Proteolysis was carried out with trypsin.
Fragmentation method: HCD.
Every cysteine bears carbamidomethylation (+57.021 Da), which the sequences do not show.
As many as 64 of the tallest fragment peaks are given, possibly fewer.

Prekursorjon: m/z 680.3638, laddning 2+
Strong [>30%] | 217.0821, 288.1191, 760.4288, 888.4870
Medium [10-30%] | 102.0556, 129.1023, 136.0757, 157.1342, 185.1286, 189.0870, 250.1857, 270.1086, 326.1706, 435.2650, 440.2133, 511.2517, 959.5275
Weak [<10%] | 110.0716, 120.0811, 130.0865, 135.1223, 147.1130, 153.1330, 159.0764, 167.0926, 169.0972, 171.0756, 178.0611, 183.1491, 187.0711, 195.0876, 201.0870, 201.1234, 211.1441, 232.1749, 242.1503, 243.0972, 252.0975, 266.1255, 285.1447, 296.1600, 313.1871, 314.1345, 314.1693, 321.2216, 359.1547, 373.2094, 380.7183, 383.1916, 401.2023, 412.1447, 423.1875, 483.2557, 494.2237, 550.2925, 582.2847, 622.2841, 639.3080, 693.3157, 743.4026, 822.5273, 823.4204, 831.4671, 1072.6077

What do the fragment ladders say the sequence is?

The neutral mass of the precursor (m/z 680.3638, 2+) is 1358.713 Da.

y ions in order from the C-terminus, measured from water plus a proton (19.018):
y1 153.1330: +134.1152 = K(+6.02)
y2 250.1857: +97.0527 = P
y3 321.2216: +71.0359 = A
y4 435.2650: +114.0434 = N
y5 550.2925: +115.0275 = D
y7 760.4288: +210.1363 = a gap that may be L/I + P (this step gives no order)
y8 831.4671: +71.0383 = A
y9 888.4870: +57.0199 = G
y10 959.5275: +71.0405 = A
y11 1072.6077: +113.0802 = L/I
Delta mass, final y ion to intact peptide (MH+): 287.11 = a gap that may be T + W (this step gives no order)

b ladder as read from the N-terminus, with a proton (1.007) as the base:
b2 217.0821: +216.0748 = a gap that may be D + T, or E + S (this step gives no order)
b3 288.1191: +71.0370 = A
b4 401.2023: +113.0832 = L/I

Partial sequence: (216.0748 Da)ALAGA(210.1363 Da)DNAPK[+6.0201]. Leu and Ile weigh the same, so both are written L.

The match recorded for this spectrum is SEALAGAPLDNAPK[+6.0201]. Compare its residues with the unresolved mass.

Gap 216.0748 -> SE (216.075)
Gap 210.1363 -> PL (210.137)
The whole peptide comes to 1358.714 Da, against 1358.713 measured.

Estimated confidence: high, 99%
Peak annotations: {"y1": 153.1330, "y2": 250.1857, "y3": 321.2216, "y4": 435.2650, "y5": 550.2925, "y7": 760.4288, "y7^2+": 380.7183, "y8": 831.4671, "y9": 888.4870, "y10": 959.5275, "y11": 1072.6077, "b2": 217.0821, "b3": 288.1191, "b4": 401.2023, "y1-H2O": 135.1223, "y2-H2O": 232.1749, "y7-NH3": 743.4026, "b3-H2O": 270.1086, "b4-H2O": 383.1916, "b6-H2O": 511.2517, "b7-H2O": 582.2847, "a2": 189.0870, "a4": 373.2094, "internal AL-CO": 157.1342, "internal AP": 169.0972, "internal PL-CO": 183.1491, "internal AL": 185.1286, "internal EA": 201.0870, "internal PL": 211.1441, "internal LAG": 242.1503, "internal EAL-H2O": 296.1600, "internal ALAG": 313.1871, "internal EAL": 314.1693, "internal PLD": 326.1706, "internal PLDN": 440.2133, "E immonium": 102.0556}